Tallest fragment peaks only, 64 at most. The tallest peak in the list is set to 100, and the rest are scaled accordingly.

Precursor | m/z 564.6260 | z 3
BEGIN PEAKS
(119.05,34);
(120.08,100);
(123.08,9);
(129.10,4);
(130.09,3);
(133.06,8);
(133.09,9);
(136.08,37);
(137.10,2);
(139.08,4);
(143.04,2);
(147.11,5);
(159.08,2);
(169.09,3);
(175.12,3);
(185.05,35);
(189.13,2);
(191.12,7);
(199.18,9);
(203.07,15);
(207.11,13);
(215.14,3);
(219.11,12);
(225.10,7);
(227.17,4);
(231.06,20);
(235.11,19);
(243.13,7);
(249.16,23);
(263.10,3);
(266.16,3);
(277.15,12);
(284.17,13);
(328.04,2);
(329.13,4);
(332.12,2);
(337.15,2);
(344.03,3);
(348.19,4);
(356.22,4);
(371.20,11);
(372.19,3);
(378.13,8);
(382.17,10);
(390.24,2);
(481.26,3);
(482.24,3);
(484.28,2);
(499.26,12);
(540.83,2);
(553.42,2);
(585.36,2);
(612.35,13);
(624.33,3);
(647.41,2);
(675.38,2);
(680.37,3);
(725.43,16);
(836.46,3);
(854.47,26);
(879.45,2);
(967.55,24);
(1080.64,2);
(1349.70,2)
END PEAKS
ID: DDFAYIIELIQSHK, 99%
Chemical formula: C78H118N18O24
Precursor error: -0.3 ppm
Share of listed intensity explained: 76%
Organism: Saccharomyces cerevisiae
Order not fixed by the main ion series: A4-Y5
Marked peaks: imm F at 120.08, y1-H2O at 129.10, y1-NH3 at 130.09, imm Y at 136.08, y1 at 147.11, internal FA-CO at 191.12, internal II-CO at 199.18, a2 at 203.07, internal AY-CO at 207.11, internal IE-CO at 215.14, internal FA at 219.11, internal SH at 225.10, internal II at 227.17, b2 at 231.06, internal AY at 235.11, internal IE at 243.13, internal YI-CO at 249.16, internal DF at 263.10, y2-H2O at 266.16, internal YI at 277.15, y2 at 284.17, internal AYI at 348.19, internal IIE at 356.22, y3 at 371.20, b3 at 378.13, internal FAY at 382.17, internal YII at 390.24, y4-H2O at 481.26, y4-NH3 at 482.24, y8++ at 484.28, y4 at 499.26, y9++ at 540.83, y5 at 612.35, y6 at 725.43, y7-H2O at 836.46, y7 at 854.47, y8 at 967.55, y9 at 1080.64

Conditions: Sampled organism(s): Saccharomyces cerevisiae. Sample conditions: material: purified Dot1p protein (gel band). Digest: trypsin. Data acquired on Q Exactive HF.